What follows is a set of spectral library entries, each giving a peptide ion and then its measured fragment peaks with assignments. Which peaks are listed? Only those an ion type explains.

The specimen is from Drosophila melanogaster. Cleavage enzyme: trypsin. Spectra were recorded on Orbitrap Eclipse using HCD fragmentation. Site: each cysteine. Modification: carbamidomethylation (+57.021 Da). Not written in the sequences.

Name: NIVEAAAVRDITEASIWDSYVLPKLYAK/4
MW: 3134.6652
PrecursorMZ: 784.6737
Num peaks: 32
159.092 23 W immonium
200.139 100 a2
201.123 8 y2-NH3
218.150 5 y2
226.155 6 PK internal
228.134 34 b2
229.118 7 VE internal
300.156 3 VEA internal
302.114 4 WD internal
327.203 12 b3
339.239 3 LPK internal
371.135 5 WDS-H2O internal
381.214 7 y3
389.146 4 WDS internal
415.198 3 IWD internal
494.298 5 y4
502.303 3 PKLY internal
573.341 7 PKLYA internal
591.351 8 y10++
719.445 49 y6
741.904 11 y12++
798.443 4 y13++
832.530 27 y7
870.469 3 y23+++
931.598 23 y8
937.164 3 y25+++
937.498 7 y25+++ iso1
970.186 9 y26+++
1094.660 11 y9
1181.693 19 y10
1296.715 28 y11
1482.800 23 y12
Assignment confidence: 99%